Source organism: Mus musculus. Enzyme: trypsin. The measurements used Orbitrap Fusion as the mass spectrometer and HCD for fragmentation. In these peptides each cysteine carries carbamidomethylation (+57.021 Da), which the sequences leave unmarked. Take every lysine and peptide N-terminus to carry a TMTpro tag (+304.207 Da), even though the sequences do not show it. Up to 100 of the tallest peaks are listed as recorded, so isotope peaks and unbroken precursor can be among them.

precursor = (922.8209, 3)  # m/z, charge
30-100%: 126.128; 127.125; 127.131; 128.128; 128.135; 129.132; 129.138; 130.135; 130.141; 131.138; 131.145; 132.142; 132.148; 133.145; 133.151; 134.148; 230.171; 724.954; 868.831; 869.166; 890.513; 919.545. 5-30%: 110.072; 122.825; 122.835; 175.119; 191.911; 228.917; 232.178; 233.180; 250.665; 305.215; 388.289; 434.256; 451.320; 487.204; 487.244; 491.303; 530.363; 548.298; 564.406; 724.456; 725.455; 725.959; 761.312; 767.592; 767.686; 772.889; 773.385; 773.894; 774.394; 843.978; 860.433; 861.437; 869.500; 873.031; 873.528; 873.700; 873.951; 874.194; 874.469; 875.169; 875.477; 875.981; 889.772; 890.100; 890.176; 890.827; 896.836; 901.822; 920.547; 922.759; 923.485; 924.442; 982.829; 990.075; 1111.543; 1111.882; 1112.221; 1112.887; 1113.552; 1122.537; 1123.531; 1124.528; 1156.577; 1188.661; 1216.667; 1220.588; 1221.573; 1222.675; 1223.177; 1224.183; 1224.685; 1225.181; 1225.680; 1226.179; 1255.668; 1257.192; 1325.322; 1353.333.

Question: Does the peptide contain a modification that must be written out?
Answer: Yes, the peptide carries oxidation on M1 and phosphorylation on S9.

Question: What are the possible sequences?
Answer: M[Oxidation]EVEDGLGS[Phospho]PKPEEIK
P(correct): 99%
Not ruled out: nothing close

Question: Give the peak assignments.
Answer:
451.320,y1
564.406,y2
919.545,y5
724.954,y7++
924.442,b5
873.031,y11-H3PO4++
860.433,b5-CH4SO
1220.588,b9-H3PO4
875.477,b11-H3PO4++
890.176,p-H3PO4+++
305.215,tag ion
126.128,reporter
127.125,reporter
127.131,reporter
128.128,reporter
128.135,reporter
129.132,reporter
129.138,reporter
130.135,reporter
130.141,reporter
131.138,reporter
131.145,reporter
132.142,reporter
132.148,reporter
133.145,reporter
133.151,reporter
134.148,reporter
725.455,y7++ iso1
725.959,y7++ iso2
861.437,b5-CH4SO iso1
873.528,y11-H3PO4++ iso1
875.981,b11-H3PO4++ iso1
890.513,p-H3PO4+++ iso1
920.547,y5 iso1